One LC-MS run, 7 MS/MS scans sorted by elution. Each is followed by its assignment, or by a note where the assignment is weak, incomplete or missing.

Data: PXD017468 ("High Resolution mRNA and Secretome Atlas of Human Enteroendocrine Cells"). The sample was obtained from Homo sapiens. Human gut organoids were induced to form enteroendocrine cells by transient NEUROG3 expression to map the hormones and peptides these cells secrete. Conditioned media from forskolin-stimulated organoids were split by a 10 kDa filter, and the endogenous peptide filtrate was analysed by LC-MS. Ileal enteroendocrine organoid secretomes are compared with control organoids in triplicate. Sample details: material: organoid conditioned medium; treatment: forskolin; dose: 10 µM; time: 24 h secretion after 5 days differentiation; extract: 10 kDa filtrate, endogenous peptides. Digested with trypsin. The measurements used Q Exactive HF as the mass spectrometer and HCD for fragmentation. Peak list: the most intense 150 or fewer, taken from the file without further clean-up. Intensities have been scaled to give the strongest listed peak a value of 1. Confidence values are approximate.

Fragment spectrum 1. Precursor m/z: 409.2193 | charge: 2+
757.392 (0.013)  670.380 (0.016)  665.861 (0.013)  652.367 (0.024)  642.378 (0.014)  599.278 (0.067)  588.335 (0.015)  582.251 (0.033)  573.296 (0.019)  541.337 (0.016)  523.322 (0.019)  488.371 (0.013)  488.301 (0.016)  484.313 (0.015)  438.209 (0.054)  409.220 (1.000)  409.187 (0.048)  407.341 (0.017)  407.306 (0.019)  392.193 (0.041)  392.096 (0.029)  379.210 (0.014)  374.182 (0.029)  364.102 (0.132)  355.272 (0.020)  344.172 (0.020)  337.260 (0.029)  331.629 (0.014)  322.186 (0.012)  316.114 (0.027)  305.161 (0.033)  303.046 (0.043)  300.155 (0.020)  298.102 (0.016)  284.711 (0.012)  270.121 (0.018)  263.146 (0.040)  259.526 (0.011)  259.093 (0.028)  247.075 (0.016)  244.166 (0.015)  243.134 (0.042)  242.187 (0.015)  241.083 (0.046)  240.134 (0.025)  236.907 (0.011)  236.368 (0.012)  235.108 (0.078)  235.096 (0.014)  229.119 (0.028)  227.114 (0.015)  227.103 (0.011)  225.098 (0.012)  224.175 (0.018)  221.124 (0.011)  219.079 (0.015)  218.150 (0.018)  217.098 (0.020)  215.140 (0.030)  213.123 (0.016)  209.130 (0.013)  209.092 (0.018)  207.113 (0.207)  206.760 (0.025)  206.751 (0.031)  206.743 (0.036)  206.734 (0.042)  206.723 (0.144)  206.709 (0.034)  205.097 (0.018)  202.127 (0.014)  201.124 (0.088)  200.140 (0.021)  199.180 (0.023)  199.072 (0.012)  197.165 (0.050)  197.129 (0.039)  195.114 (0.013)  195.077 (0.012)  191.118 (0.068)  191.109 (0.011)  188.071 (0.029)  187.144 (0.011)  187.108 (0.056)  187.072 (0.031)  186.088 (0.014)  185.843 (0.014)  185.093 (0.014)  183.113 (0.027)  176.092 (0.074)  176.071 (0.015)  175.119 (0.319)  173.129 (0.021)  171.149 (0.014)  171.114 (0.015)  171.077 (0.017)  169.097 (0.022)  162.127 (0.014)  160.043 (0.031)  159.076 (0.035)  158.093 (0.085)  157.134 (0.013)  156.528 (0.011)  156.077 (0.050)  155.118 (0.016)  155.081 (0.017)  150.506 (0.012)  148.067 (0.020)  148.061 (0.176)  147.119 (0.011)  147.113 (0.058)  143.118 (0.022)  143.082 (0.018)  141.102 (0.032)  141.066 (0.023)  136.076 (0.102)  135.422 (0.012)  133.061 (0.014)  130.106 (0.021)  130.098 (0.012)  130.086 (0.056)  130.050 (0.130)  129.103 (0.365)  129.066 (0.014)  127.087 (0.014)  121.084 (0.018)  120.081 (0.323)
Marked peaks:
- y1, 148.06
- b2, 242.19
- b3, 355.27
- b4, 484.31
- b5, 541.34
- b6, 670.38
- y1-H2O, 130.05
- y2-H2O, 259.09
- y3-H2O, 316.11
- b2-H2O, 224.18
- b3-H2O, 337.26
- b5-H2O, 523.32
- b6-H2O, 652.37
- precursor 2+, 409.22
Interpretation: KLLEGEE (70%)

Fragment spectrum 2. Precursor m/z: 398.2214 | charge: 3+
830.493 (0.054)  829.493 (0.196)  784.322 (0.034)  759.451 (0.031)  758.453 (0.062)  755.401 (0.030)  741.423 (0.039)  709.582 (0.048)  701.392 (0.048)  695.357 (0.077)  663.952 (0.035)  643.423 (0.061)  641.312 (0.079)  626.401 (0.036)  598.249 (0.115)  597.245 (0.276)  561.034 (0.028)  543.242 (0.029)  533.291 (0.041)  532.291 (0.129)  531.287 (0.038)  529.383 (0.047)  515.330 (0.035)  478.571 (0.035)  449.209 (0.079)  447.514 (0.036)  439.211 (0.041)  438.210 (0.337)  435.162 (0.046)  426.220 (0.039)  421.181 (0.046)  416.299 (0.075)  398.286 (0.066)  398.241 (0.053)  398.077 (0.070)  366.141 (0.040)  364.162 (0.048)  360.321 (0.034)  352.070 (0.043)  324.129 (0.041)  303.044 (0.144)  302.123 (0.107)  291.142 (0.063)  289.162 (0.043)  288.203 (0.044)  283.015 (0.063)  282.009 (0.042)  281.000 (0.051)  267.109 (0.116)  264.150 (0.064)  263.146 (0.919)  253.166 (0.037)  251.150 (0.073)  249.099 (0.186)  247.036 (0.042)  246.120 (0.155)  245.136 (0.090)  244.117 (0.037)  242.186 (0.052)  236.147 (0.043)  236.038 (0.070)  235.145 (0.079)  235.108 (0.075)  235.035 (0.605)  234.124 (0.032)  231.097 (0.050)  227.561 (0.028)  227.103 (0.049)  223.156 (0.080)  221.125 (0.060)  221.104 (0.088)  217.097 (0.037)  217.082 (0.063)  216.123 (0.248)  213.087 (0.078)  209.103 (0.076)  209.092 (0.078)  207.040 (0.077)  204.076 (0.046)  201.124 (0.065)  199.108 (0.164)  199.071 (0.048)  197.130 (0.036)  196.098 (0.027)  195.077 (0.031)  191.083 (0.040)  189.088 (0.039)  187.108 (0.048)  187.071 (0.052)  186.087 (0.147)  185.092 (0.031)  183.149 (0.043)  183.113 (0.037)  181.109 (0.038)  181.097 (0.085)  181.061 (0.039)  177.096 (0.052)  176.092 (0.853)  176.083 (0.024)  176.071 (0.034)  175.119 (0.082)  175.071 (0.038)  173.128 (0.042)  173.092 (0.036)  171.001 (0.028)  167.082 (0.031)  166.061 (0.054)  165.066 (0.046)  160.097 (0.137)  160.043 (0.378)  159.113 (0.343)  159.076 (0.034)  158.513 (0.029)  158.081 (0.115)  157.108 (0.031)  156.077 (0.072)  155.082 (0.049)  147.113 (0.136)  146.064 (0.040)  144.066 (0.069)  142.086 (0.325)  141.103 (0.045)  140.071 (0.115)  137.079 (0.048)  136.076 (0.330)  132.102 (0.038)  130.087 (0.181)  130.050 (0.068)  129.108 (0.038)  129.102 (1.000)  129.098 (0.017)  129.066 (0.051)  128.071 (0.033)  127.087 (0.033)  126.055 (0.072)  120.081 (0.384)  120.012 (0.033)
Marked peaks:
- y1, 147.11
- y3, 416.30
- y4, 529.38
- y5, 643.42
- y6, 758.45
- y7, 829.49
- b2, 227.10
- b3, 364.16
- y1-H2O, 129.10
- y1-NH3, 130.09
- y2-H2O, 242.19
- y3-H2O, 398.29
- y5-NH3, 626.40
- y6-NH3, 741.42
- b2-H2O, 209.09
- b6-NH3 2+, 324.13
- a2, 199.11
- y6 M+1, 759.45
- y7 M+1, 830.49
Interpretation: PEHADNLRLK (90%)

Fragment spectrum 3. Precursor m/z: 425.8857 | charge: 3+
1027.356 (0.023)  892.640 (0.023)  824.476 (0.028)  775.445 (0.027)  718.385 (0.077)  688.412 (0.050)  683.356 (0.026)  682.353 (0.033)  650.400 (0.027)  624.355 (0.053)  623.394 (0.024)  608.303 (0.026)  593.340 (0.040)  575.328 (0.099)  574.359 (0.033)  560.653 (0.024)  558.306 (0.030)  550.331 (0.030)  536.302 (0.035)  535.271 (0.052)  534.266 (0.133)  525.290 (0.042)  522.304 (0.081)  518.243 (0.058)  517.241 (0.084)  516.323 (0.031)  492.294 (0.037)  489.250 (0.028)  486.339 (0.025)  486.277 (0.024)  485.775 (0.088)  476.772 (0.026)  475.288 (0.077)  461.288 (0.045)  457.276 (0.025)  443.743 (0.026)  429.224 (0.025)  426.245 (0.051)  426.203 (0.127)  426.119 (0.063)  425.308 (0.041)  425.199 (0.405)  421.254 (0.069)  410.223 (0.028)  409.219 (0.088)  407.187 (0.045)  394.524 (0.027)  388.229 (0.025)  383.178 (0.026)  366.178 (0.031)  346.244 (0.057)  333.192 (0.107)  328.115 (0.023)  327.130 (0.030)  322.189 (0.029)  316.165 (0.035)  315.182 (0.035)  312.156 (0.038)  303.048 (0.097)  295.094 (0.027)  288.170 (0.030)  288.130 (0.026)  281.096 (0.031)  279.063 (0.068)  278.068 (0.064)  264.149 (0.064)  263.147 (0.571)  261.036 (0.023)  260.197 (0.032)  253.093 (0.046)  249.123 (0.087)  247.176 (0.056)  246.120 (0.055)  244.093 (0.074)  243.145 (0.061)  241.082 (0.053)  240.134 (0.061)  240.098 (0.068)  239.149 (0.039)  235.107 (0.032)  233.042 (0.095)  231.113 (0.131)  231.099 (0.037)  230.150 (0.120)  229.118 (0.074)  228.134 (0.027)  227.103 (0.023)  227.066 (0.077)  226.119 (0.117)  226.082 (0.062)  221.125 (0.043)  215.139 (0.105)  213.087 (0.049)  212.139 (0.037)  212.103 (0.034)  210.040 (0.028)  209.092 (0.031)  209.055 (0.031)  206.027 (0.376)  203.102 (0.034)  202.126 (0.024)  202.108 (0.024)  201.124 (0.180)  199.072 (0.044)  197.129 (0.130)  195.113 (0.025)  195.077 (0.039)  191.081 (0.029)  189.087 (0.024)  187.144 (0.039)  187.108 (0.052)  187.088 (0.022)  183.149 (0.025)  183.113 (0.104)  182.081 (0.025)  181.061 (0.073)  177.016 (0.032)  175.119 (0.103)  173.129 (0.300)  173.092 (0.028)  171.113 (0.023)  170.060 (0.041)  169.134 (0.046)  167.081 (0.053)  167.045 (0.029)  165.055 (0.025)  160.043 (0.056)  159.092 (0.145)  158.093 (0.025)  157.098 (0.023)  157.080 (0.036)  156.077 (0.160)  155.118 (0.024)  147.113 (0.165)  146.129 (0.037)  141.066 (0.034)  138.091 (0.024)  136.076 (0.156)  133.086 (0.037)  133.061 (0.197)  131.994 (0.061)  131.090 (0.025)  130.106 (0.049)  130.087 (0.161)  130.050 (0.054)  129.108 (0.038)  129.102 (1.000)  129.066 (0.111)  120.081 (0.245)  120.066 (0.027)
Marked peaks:
- y1, 147.11
- y2, 333.19
- y3, 461.29
- y4, 575.33
- y4 2+, 288.17
- y5, 688.41
- y6, 775.45
- y6 2+, 388.23
- b2, 244.09
- y1-H2O, 129.10
- y1-NH3, 130.09
- y2-H2O, 315.18
- y2-NH3, 316.17
- y4-NH3, 558.31
- y7-H2O 2+, 443.74
- b2-H2O, 226.08
- b2-NH3, 227.07
- imm(W), 159.09
- y1-NH3 M+1, 131.09
Interpretation: DQQESLNKWK (90%)

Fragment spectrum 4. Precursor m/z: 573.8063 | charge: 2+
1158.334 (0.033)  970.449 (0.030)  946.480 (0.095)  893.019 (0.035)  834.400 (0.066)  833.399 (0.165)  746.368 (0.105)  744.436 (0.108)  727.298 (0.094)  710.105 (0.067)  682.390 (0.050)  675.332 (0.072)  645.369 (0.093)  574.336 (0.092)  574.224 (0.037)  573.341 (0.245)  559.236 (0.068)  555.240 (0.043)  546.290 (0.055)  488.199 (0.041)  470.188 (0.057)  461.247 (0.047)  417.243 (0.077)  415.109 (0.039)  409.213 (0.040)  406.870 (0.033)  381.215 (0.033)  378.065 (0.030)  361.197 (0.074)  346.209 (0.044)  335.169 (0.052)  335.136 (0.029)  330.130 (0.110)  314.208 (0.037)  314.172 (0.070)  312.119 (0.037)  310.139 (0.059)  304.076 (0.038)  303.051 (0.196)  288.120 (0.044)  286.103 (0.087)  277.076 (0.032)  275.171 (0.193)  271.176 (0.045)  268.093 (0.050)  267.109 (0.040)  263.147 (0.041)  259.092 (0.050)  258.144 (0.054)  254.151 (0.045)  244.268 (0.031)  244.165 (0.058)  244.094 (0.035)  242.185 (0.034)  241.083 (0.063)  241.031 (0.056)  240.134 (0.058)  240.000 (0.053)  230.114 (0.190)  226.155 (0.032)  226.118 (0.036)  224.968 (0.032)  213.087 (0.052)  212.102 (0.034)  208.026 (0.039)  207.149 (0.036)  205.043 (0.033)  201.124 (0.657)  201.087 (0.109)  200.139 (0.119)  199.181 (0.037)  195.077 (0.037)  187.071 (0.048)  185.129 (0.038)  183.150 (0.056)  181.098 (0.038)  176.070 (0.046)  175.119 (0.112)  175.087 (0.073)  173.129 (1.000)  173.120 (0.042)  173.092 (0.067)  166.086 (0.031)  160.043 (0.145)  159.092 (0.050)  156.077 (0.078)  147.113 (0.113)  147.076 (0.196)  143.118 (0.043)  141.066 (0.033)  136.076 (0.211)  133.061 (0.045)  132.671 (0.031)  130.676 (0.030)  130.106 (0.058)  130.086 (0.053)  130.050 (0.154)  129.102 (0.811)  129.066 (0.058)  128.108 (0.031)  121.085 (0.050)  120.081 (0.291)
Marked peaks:
- y1, 147.08
- y2, 275.17
- y3, 346.21
- y4, 417.24
- y5, 546.29
- y6, 675.33
- y7, 746.37
- y8, 833.40
- y9, 946.48
- b2, 201.12
- b3, 314.21
- y1-H2O, 129.07
- y1-NH3, 130.05
- y2-NH3, 258.14
- a2, 173.13
- internal-AAK, 271.18
- internal-SAE, 288.12
- internal-AEE-H2O, 312.12
- internal-AEE, 330.13
- y8 M+1, 834.40
Interpretation: SLLSAEEAAKQ (99%)

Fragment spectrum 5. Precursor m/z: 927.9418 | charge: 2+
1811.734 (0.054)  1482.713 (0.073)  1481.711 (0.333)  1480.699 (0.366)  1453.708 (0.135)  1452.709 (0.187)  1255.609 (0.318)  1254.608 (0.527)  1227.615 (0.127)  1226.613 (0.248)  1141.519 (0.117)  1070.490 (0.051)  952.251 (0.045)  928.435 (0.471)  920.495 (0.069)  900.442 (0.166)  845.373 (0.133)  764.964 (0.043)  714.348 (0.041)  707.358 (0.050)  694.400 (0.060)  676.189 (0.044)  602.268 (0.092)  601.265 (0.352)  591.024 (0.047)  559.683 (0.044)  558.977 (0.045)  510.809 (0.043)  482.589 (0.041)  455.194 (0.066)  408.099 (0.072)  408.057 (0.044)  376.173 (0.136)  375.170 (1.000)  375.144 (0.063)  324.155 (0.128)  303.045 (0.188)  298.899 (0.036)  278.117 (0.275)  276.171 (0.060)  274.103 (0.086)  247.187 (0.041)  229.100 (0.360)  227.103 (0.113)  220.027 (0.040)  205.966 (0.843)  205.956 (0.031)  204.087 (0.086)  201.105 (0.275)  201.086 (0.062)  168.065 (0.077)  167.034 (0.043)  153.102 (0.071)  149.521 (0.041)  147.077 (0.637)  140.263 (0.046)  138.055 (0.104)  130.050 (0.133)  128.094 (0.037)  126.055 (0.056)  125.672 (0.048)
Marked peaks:
- y1, 147.08
- y2, 278.12
- y3, 375.17
- y5, 601.27
- y6, 714.35
- b3, 274.10
- b9, 845.37
- b11, 1070.49
- b12, 1141.52
- b13, 1254.61
- b15, 1480.70
- y1-NH3, 130.05
- a13, 1226.61
- a15, 1452.71
- internal-EA, 201.09
- internal-PM-CO, 201.11
- internal-PE, 227.10
- internal-PM, 229.10
- internal-PEP, 324.16
- internal-PEPM, 455.19
- y3 M+1, 376.17
- y5 M+1, 602.27
- a13 M+1, 1227.62
- b13 M+1, 1255.61
- a15 M+1, 1453.71
- b15 M+1, 1481.71
- b15 M+2, 1482.71
Interpretation: SGEATDGARPQALPEPMQ (90%)

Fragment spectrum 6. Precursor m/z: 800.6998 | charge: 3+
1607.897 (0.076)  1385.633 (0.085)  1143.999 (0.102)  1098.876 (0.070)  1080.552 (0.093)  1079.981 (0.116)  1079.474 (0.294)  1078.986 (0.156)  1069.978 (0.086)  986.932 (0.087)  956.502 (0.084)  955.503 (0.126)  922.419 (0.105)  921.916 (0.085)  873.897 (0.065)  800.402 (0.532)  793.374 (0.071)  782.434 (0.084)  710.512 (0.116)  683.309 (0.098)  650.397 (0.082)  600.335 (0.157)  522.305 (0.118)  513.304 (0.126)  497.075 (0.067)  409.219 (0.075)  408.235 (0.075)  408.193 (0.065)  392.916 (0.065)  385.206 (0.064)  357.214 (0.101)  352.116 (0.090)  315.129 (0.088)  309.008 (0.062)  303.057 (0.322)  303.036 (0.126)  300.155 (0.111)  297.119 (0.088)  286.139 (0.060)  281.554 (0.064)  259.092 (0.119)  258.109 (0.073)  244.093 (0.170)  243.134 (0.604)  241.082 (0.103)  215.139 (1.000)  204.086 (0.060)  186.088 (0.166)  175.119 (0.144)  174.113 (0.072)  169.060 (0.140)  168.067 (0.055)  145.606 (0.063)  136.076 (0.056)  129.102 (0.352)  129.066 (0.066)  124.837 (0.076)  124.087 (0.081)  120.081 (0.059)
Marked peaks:
- y1, 175.12
- y3, 409.22
- y4, 522.31
- y5, 650.40
- y8, 955.50
- y13 2+, 793.37
- y16 2+, 986.93
- y18 2+, 1079.47
- y19 2+, 1144.00
- b2, 243.13
- b3, 300.16
- a2, 215.14
- internal-GQ, 186.09
- internal-EE-H2O, 241.08
- internal-QE, 258.11
- internal-EE, 259.09
- internal-EGQ-H2O, 297.12
- internal-EGQ, 315.13
- imm(F), 120.08
- y8 M+1, 956.50
- y18 2+ M+1, 1079.98
Interpretation: LEGQEEEEDN[Deamidated]RDSSMKLSFR (40%) / LEGQEEEEDNRDSSMKLSFR picked at isotope +1 (35%)
The 1 Da shift has two readings: isotope or deamidation.

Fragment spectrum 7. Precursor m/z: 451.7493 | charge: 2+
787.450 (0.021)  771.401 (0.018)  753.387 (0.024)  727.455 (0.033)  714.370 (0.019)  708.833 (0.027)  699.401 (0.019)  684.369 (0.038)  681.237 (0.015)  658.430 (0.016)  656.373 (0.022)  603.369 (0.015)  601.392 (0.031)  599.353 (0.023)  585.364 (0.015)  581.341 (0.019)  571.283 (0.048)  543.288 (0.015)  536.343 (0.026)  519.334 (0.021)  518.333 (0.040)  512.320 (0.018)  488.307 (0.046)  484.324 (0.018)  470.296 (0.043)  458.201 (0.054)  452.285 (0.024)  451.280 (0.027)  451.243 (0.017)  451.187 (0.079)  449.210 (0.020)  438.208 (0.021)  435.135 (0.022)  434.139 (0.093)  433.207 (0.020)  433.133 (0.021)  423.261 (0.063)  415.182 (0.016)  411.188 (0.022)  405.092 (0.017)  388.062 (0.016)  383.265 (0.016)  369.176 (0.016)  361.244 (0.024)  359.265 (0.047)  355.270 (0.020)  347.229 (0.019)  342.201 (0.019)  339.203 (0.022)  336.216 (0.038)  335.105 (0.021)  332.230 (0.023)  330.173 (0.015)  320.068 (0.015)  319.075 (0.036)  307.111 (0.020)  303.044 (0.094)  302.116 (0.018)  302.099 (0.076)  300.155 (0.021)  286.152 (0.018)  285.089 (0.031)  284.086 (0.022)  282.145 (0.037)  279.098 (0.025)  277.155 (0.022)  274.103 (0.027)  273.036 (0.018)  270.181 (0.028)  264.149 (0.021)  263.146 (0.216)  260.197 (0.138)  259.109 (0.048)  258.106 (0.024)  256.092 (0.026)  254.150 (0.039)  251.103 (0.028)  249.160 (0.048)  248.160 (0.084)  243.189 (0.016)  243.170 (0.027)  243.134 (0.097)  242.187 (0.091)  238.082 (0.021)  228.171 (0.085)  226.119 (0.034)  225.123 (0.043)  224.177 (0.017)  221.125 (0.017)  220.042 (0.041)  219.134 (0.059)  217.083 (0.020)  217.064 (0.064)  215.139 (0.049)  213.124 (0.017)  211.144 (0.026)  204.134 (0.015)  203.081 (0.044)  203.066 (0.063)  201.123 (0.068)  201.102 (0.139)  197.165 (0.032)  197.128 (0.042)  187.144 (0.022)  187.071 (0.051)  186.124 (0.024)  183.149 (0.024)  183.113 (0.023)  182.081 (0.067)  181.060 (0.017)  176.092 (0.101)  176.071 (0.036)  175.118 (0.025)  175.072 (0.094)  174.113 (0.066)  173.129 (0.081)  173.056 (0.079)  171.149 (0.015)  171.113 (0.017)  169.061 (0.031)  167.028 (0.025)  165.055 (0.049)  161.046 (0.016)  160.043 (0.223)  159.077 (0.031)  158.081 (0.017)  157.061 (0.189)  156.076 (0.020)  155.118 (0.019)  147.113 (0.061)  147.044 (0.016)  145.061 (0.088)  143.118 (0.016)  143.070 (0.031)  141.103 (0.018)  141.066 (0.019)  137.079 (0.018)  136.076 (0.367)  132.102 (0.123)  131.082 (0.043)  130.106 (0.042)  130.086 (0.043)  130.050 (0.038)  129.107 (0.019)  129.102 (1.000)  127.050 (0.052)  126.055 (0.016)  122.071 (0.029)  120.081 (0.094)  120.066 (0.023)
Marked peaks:
- y1, 132.10
- y2, 219.13
- b2, 173.06
- b3, 302.10
- b4, 458.20
- b5, 571.28
- b6, 684.37
- b7, 771.40
- y2-H2O, 201.12
- b3-H2O, 284.09
- b7-H2O, 753.39
- a2, 145.06
- a3, 274.10
- a5, 543.29
- a6, 656.37
Interpretation: GDERILSI (80%) / ADDILDLK (10%)
More than one sequence is compatible with the scan.